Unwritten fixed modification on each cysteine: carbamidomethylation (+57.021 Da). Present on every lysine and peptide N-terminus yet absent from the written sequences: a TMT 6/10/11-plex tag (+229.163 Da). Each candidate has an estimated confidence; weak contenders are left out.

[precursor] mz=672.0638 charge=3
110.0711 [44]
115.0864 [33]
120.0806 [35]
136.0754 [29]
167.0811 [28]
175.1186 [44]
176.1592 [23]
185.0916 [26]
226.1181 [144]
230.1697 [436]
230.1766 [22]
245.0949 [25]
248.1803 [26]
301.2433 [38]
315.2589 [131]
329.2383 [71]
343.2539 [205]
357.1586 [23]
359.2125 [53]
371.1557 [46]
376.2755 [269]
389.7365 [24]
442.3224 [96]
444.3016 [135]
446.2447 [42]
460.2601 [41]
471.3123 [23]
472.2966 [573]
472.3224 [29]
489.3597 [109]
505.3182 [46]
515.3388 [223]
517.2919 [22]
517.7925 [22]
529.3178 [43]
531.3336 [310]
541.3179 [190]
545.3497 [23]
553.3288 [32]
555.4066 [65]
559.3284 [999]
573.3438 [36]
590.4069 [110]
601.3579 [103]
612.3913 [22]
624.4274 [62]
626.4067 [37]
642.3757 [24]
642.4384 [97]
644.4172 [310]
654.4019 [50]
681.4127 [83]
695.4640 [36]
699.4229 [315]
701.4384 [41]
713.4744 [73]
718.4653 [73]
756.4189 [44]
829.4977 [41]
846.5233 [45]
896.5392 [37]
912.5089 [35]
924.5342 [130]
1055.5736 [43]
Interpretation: LTAPSPQMIQQTLK - 0.99
Chemical formula: C84[13C]8H158N20[15N]2O25S
Calculated mass: 2013.1698 Da
Matched intensity: 37%
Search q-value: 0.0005
Observed mass: 2013.170 Da
Stretches of unproven order: P6-Q7
Annotated peaks:
m/z 376.2755: y1
m/z 489.3597: y2
m/z 590.4069: y3
m/z 718.4653: y4
m/z 846.5233: y5
m/z 343.2539: b1
m/z 444.3016: b2
m/z 515.3388: b3
m/z 612.3913: b4
m/z 699.4229: b5
m/z 924.5342: b7
m/z 1055.5736: b8
m/z 701.4384: y4-17
m/z 829.4977: y5-17
m/z 681.4127: b5-18
m/z 315.2589: a1
m/z 896.5392: a7
m/z 357.1586: internal PQM
m/z 230.1697: cleaved tag

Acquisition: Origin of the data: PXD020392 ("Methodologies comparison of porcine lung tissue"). The sample was sourced from Sus scrofa domesticus. The sample: material: lung tissue; tmt mix: control and hydrogen sulfide inhalation lung samples; fraction: fraction 4. The proteins had been digested by trypsin. Measured on Orbitrap Fusion Lumos (HCD).